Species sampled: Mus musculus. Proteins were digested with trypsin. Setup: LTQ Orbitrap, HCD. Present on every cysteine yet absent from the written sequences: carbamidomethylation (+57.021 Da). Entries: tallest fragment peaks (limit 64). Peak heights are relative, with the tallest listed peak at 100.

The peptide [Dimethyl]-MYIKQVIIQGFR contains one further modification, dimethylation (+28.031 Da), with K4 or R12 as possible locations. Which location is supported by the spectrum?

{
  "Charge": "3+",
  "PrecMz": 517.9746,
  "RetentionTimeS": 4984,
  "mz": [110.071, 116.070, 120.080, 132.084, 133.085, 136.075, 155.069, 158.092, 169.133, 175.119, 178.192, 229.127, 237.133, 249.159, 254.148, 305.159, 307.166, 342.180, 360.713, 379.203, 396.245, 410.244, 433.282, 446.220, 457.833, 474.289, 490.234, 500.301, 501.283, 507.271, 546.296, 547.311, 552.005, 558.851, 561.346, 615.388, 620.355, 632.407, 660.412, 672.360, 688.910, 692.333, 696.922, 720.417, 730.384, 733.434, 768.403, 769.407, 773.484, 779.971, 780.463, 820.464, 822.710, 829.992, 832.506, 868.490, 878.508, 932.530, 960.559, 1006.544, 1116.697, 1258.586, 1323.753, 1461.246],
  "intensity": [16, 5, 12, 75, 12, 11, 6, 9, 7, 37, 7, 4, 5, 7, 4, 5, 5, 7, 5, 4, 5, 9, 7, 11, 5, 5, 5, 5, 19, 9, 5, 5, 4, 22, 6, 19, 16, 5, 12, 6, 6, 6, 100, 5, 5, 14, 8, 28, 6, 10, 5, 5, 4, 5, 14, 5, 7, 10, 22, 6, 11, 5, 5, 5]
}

Placement on K4 fits y1 at 175.119, y5 at 620.355 and y8 at 960.559; placement on R12 does not. It sits on K4: [Dimethyl]-MYIK[Dimethyl]QVIIQGFR.

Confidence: 0.90
Annotated peaks: immonium F (120.08); a1 (132.08); immonium Y (136.08); y1-NH3 (158.09); y1 (175.12); y2-NH3 (305.16); b5(2+) (360.71); y3 (379.20); b6(2+) (410.24); int. YIK[Dimethyl] (433.28); y4-NH3 (490.23); y4 (507.27); y9(2+) (558.85); y10(2+) (615.39); y5 (620.36); y11(2+) (696.92); b5 (720.42); y6 (733.43); y7 (832.51); y8 (960.56); y9 (1116.70)